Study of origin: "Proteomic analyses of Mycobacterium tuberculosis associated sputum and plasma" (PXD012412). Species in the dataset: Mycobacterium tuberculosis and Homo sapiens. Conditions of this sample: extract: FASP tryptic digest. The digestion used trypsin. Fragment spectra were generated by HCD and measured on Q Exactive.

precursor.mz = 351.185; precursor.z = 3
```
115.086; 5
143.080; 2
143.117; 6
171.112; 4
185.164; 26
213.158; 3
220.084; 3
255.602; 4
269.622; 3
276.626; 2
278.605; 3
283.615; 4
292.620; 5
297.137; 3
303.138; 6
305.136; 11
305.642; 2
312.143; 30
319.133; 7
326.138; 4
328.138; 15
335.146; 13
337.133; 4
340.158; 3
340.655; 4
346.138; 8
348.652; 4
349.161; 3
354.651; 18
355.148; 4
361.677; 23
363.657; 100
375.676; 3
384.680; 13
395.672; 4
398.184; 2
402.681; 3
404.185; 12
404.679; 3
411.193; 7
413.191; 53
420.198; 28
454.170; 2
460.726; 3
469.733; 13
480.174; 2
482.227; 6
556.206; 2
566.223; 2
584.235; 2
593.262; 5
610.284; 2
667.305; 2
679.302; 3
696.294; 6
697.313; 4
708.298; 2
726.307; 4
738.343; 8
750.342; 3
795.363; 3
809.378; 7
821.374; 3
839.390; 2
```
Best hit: no peptide assigned
Neutral mass: 1050.533 Da